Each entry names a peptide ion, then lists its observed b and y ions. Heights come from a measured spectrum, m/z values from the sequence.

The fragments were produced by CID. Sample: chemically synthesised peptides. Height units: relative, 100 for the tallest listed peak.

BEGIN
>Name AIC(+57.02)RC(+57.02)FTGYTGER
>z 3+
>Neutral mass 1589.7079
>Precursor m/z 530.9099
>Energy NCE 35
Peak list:
[703.8006,100.0] = y_11++,
[682.3155,51.0] = y_6+,
[455.2071,40.0] = b_7++,
[462.2307,31.0] = y_4+,
[361.1830,19.0] = y_3+,
[625.2940,18.0] = y_5+,
[565.2495,16.0] = b_9++,
[783.3632,16.0] = y_7+,
[615.7734,12.0] = b_10++,
[501.2602,11.0] = b_4+,
[392.1852,10.0] = y_7++,
[483.7178,9.0] = b_8++,
[623.7853,9.0] = y_10++,
[404.6833,8.0] = b_6++,
[175.1190,7.0] = y_1+,
[185.1284,7.0] = b_2+,
[465.7194,6.0] = y_8++,
[808.3593,6.0] = b_6+,
[661.2908,4.0] = b_5+,
[304.1616,3.0] = y_2+,
[313.1506,3.0] = y_5++,
[345.1591,3.0] = b_3+,
[644.2841,3.0] = b_11++,
[909.4070,3.0] = b_7+,
[231.6190,2.0] = y_4++,
[331.1491,2.0] = b_5++,
[341.6614,2.0] = y_6++,
[545.7347,2.0] = y_9++,
[708.8054,2.0] = b_12++,
[760.3427,2.0] = y_12++,
[966.4284,2.0] = b_8+,
[251.1337,1.0] = b_4++
END

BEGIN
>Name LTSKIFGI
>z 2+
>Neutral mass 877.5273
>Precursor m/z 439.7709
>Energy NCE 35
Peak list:
[664.4028,100.0] = y_6+,
[215.1390,39.0] = b_2+,
[765.4505,14.0] = y_7+,
[690.4185,12.0] = b_6+,
[747.4399,10.0] = b_7+,
[336.1918,8.0] = y_3+,
[374.2236,7.0] = b_7++,
[543.3501,7.0] = b_5+,
[189.1234,6.0] = y_2+,
[383.2289,6.0] = y_7++,
[215.6366,3.0] = b_4++,
[577.3708,3.0] = y_5+,
[132.1019,1.0] = y_1+,
[332.7050,1.0] = y_6++
END

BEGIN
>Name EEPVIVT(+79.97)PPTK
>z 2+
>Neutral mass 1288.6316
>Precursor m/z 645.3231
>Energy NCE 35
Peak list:
[516.2805,100.0] = y_9++,
[623.2800,62.0] = y_5+,
[722.3484,31.0] = y_6+,
[835.4325,15.0] = y_7+,
[442.2660,10.0] = y_4+,
[568.2977,9.0] = b_5+,
[667.3661,8.0] = b_6+,
[1031.5537,6.0] = y_9+,
[580.8018,5.0] = y_10++,
[356.1452,3.0] = b_3+,
[259.0925,2.0] = b_2+,
[455.2137,2.0] = b_4+,
[848.3801,2.0] = b_7+,
[361.6779,1.0] = y_6++,
[934.5009,1.0] = y_8+
END

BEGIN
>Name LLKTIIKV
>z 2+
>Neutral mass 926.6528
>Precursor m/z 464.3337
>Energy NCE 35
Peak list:
[701.4920,100.0] = y_6+,
[682.4861,95.0] = b_6+,
[407.7917,79.0] = y_7++,
[573.3970,53.0] = y_5+,
[351.2496,51.0] = y_6++,
[405.7942,46.0] = b_7++,
[227.1754,30.0] = b_2+,
[246.1812,28.0] = y_2+,
[456.3181,23.0] = b_4+,
[569.4021,14.0] = b_5+,
[359.2653,13.0] = y_3+,
[814.5760,13.0] = y_7+,
[810.5811,11.0] = b_7+,
[355.2704,7.0] = b_3+,
[472.3493,5.0] = y_4+,
[228.6627,4.0] = b_4++
END

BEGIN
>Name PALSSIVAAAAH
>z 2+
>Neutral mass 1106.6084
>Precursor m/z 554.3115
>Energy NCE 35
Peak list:
[826.4418,100.0] = y_9+,
[539.2936,93.0] = y_6+,
[939.5258,89.0] = y_10+,
[739.4349,76.0] = b_8+,
[369.1881,55.0] = y_4+,
[440.2252,50.0] = y_5+,
[652.3777,47.0] = y_7+,
[282.1812,31.0] = b_3+,
[668.3978,27.0] = b_7+,
[169.0972,20.0] = b_2+,
[298.1510,17.0] = y_3+,
[456.2453,17.0] = b_5+,
[569.3293,17.0] = b_6+,
[1010.5629,17.0] = y_11+,
[505.7851,13.0] = y_11++,
[810.4720,12.0] = b_9+,
[952.5462,11.0] = b_11+,
[881.5091,10.0] = b_10+,
[227.1139,9.0] = y_2+,
[470.2665,6.0] = y_10++,
[270.1505,2.0] = y_6++,
[413.7245,2.0] = y_9++,
[156.0768,1.0] = y_1+
END

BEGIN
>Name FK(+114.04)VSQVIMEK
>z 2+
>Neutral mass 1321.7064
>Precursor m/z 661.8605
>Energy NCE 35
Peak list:
[933.5074,100.0] = y_8+,
[834.4390,54.0] = y_7+,
[489.2820,29.0] = b_3+,
[390.2136,24.0] = b_2+,
[407.1959,20.0] = y_3+,
[588.8077,18.0] = b_9++,
[916.5251,15.0] = b_7+,
[520.2800,14.0] = y_4+,
[619.3484,11.0] = y_5+,
[803.4410,11.0] = b_6+,
[1047.5656,8.0] = b_8+,
[1176.6082,8.0] = b_9+,
[276.1554,7.0] = y_2+,
[747.4069,7.0] = y_6+,
[704.3726,5.0] = b_5+,
[576.3140,4.0] = b_4+,
[374.2071,3.0] = y_6++,
[467.2573,1.0] = y_8++,
[524.2864,1.0] = b_8++
END

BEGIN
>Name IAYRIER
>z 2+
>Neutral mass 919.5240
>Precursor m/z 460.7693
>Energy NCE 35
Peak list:
[746.4196,100.0] = b_6+,
[175.1190,56.0] = y_1+,
[417.2456,25.0] = y_3+,
[404.2272,21.0] = y_6++,
[504.2929,17.0] = b_4+,
[368.7086,16.0] = y_5++,
[304.1616,12.0] = y_2+,
[185.1284,11.0] = b_2+,
[617.3770,7.0] = b_5+,
[287.1770,5.0] = y_4++,
[736.4100,4.0] = y_5+,
[348.1918,3.0] = b_3+,
[373.7134,2.0] = b_6++,
[573.3467,2.0] = y_4+,
[807.4471,2.0] = y_6+
END

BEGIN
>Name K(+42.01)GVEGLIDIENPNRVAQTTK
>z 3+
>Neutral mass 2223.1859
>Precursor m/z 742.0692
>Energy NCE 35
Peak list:
[884.9813,100.0] = y_16++,
[949.5025,100.0] = y_17++,
[999.0367,46.0] = y_18++,
[799.9285,41.0] = y_14++,
[1027.5475,37.0] = y_19++,
[685.8730,30.0] = y_12++,
[327.2027,24.0] = b_3+,
[564.8096,14.0] = y_10++,
[856.4705,14.0] = y_15++,
[456.2453,11.0] = b_4+,
[854.4618,7.0] = b_8+,
[629.3309,5.0] = y_11++,
[228.1343,4.0] = b_2+,
[626.3508,4.0] = b_6+,
[427.7346,3.0] = b_8++,
[507.7882,2.0] = y_9++,
[548.3038,2.0] = y_5+,
[967.5459,2.0] = b_9+,
[1014.5691,2.0] = y_9+,
[1096.5885,2.0] = b_10+,
[1128.6119,2.0] = y_10+,
[349.2082,1.0] = y_3+,
[513.2667,1.0] = b_5+,
[711.3672,1.0] = b_13++,
[838.9520,1.0] = b_15++,
[938.4998,1.0] = b_17++,
[989.0236,1.0] = b_18++
END

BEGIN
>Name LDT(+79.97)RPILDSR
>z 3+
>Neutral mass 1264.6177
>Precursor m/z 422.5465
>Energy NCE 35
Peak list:
[262.1510,100.0] = y_2+,
[576.7740,72.0] = y_9++,
[377.1779,44.0] = y_3+,
[502.7443,43.0] = b_8++,
[490.2620,40.0] = y_4+,
[388.6888,22.0] = b_6++,
[519.2606,22.0] = y_8++,
[229.1183,16.0] = b_2+,
[350.7030,15.0] = y_6++,
[283.6203,14.0] = b_4++,
[776.3702,14.0] = b_6+,
[445.2308,11.0] = b_7++,
[566.2334,9.0] = b_4+,
[410.1323,7.0] = b_3+,
[245.6346,6.0] = y_4++,
[428.7536,6.0] = y_7++,
[603.3461,5.0] = y_5+,
[700.3988,5.0] = y_6+,
[663.2862,4.0] = b_5+,
[332.1467,3.0] = b_5++,
[175.1190,2.0] = y_1+,
[546.2603,1.0] = b_9++
END

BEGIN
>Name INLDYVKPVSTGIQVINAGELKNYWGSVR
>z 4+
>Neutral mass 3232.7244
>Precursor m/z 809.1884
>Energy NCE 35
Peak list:
[1002.5367,100.0] = y_18++,
[917.4839,93.3] = y_16++,
[853.4547,73.0] = y_15++,
[965.1784,42.7] = y_26+++,
[747.3784,34.8] = y_13++,
[928.0198,29.2] = b_17++,
[1040.8875,28.1] = y_28+++,
[796.7605,23.6] = y_22+++,
[926.8361,20.2] = y_25+++,
[839.4589,18.0] = y_23+++,
[690.3569,16.9] = y_12++,
[764.9221,15.7] = b_14++,
[654.8384,14.6] = y_11++,
[718.3770,14.6] = b_6+,
[872.4816,14.6] = y_24+++,
[974.0260,13.5] = y_17++,
[702.3761,12.4] = y_19+++,
[881.4265,12.4] = y_7+,
[1194.6372,12.4] = y_22++,
[604.3202,10.1] = y_5+,
[611.9917,7.9] = y_16+++,
[626.3276,7.9] = y_10++,
[877.4778,7.9] = b_24+++,
[992.0491,7.9] = b_19++,
[1042.5931,7.9] = b_9+,
[418.2408,6.7] = y_4+,
[767.3835,6.7] = y_6+,
[1009.5214,6.7] = y_8+,
[1096.5765,6.7] = y_20++,
[619.3086,5.6] = b_5+,
[644.3508,5.6] = b_12++,
[649.6864,5.6] = y_17+++,
[700.8928,5.6] = b_13++,
[963.5384,5.6] = b_18++,
[1122.6055,5.6] = y_9+,
[1287.6943,5.6] = b_12+,
[731.3868,4.5] = y_20+++,
[846.4720,4.5] = b_7+,
[1053.0605,4.5] = y_19++,
[341.2183,3.4] = b_3+,
[456.2453,3.4] = b_4+,
[785.1091,3.4] = b_22+++,
[1129.6252,3.4] = b_10+,
[1400.7784,3.4] = b_13+,
[505.2643,2.2] = y_8++,
[561.8063,2.2] = y_9++,
[668.6935,2.2] = y_18+++,
[870.9984,2.2] = b_16++,
[939.5042,2.2] = b_25+++,
[943.5247,2.2] = b_8+,
[958.5114,2.2] = b_26+++,
[987.5220,2.2] = b_27+++,
[1113.1124,2.2] = b_21++,
[1177.1599,2.2] = b_22++,
[1230.6729,2.2] = b_11+,
[498.5880,1.1] = y_13+++,
[521.8002,1.1] = b_9++,
[536.2827,1.1] = y_14+++,
[814.4564,1.1] = b_15++,
[823.1234,1.1] = b_23+++,
[1020.5449,1.1] = b_28+++,
[1056.5704,1.1] = b_20++,
[1308.6696,1.1] = y_11+
END

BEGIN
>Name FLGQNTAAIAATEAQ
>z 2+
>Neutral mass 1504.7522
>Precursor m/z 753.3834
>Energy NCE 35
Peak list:
[916.4887,100.0] = b_9+,
[590.2780,95.0] = y_6+,
[987.5258,27.0] = b_10+,
[1058.5629,22.0] = b_11+,
[519.2409,20.0] = y_5+,
[703.3621,19.0] = y_7+,
[732.3675,17.0] = b_7+,
[774.3992,15.0] = y_8+,
[448.2038,14.0] = y_4+,
[1359.6903,14.0] = b_14+,
[803.4046,10.0] = b_8+,
[1159.6106,7.0] = b_12+,
[1288.6532,7.0] = b_13+,
[661.3304,4.0] = b_6+,
[347.1561,3.0] = y_3+,
[845.4363,3.0] = y_9+,
[218.1135,2.0] = y_2+,
[560.2827,2.0] = b_5+,
[946.4840,2.0] = y_10+,
[1060.5270,2.0] = y_11+,
[1358.6910,2.0] = y_14+,
[446.2398,1.0] = b_4+
END

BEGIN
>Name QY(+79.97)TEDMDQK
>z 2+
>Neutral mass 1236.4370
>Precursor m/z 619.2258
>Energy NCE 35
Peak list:
[636.2657,100.0] = y_5+,
[390.1983,94.0] = y_3+,
[521.2388,93.0] = y_4+,
[602.1858,74.0] = b_4+,
[866.3560,72.0] = y_7+,
[275.1714,53.0] = y_2+,
[963.2802,46.0] = b_7+,
[765.3083,39.0] = y_6+,
[717.2127,22.0] = b_5+,
[372.0955,21.0] = b_2+,
[848.2532,12.0] = b_6+,
[473.1432,6.0] = b_3+,
[1109.3857,6.0] = y_8+,
[1091.3387,5.0] = b_8+,
[555.1965,3.0] = y_8++,
[433.6816,2.0] = y_7++
END